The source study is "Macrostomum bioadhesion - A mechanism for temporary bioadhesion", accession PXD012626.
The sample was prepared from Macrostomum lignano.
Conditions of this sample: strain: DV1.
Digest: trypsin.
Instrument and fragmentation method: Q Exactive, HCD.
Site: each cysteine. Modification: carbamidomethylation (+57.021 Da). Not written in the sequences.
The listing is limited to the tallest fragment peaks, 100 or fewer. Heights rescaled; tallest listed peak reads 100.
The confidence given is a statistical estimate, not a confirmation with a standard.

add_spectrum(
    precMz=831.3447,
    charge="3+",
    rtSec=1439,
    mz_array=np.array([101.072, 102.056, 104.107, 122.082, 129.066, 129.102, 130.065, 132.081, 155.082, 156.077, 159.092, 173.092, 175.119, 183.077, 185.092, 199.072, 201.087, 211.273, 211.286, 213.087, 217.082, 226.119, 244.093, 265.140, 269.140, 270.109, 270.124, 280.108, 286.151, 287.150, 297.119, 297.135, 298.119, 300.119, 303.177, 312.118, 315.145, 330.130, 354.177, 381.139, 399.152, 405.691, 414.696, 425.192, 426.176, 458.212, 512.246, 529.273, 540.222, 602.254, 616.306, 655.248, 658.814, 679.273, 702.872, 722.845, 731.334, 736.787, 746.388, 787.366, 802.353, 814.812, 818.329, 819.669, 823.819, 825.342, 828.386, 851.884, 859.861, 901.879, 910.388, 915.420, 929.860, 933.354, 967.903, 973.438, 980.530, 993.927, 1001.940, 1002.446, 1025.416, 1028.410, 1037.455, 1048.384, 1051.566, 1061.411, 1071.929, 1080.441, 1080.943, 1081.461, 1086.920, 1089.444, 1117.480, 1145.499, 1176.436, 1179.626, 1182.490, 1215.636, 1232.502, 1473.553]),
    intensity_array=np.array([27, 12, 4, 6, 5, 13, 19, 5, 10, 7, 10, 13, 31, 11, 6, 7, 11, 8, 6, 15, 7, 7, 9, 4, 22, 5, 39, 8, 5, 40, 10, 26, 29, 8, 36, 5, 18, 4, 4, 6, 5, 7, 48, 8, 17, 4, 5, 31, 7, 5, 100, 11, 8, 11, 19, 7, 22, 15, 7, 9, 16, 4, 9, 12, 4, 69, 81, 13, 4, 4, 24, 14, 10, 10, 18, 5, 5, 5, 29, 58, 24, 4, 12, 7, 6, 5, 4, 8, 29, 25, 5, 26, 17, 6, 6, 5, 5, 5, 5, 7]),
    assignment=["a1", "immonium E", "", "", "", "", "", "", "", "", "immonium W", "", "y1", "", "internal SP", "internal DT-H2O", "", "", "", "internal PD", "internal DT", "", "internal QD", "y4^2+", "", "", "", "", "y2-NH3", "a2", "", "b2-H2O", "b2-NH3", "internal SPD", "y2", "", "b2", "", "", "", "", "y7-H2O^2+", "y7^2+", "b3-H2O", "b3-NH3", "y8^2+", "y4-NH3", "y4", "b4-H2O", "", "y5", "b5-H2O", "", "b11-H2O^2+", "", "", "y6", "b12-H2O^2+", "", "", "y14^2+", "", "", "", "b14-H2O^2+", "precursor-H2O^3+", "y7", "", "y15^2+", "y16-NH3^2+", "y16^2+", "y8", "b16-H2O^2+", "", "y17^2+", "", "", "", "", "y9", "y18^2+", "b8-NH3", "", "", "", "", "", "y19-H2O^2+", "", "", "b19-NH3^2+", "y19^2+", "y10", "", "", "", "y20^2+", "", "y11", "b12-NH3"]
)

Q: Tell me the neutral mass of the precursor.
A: From (m/z − 1.00728) × 3 we get 2491.012 Da.

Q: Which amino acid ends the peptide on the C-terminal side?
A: R (arginine).

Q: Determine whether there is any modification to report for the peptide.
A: None.

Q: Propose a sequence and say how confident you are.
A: QWQDDTDRNTDDSSPDSPEQR
Reliability: firm
Other contenders: none

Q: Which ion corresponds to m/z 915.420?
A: The peak at m/z 915.420 is assigned to y8, which represents the last 8 residues (SPDSPEQR), charge 1+.

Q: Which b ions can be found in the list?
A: b2.

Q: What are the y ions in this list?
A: y1, y2, y4, y5, y6, y7, y8, y9, y10, y11, y14, y15, y16, y17, y18, y19 and y20.

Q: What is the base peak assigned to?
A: Peak at m/z 616.306, assigned y5: the last 5 residues (SPEQR), charge 1+.